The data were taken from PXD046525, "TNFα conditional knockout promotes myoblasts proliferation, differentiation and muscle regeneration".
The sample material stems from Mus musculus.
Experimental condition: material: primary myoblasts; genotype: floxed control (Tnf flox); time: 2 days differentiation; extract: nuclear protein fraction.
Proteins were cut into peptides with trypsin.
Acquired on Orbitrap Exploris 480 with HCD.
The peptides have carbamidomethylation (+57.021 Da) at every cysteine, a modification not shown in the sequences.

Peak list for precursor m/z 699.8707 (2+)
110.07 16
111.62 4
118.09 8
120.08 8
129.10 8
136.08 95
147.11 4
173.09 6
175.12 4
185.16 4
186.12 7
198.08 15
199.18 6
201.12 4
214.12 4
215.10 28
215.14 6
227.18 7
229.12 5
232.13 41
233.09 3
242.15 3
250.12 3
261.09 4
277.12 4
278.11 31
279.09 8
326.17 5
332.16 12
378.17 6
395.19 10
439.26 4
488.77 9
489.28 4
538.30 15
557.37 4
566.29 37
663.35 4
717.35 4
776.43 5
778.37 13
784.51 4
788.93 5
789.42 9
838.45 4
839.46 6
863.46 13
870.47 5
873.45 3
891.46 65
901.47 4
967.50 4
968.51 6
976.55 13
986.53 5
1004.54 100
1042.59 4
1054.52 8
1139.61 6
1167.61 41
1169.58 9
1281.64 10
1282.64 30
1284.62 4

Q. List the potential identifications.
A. LDSLHPDLIYNV
Reliability: very high

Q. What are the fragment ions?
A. 110.07: H immonium, 118.09: y1, 136.08: Y immonium, 199.18: internal-LI-CO, 201.12: a2, 214.12: y2-H2O, 215.10: y2-NH3, 227.18: internal-LI, 229.12: b2, 232.13: y2, 250.12: internal-YN-CO, 278.11: internal-YN, 378.17: y3-NH3, 395.19: y3, 439.26: internal-PDLI, 538.30: a5, 566.29: b5, 663.35: b6, 778.37: b7, 863.46: a8, 873.45: b8-H2O, 891.46: b8, 976.55: a9, 986.53: b9-H2O, 1004.54: b9, 1139.61: a10, 1167.61: b10, 1281.64: b11

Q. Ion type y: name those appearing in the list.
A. y1, y2 and y3.

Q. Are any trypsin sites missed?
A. Missed sites: 0.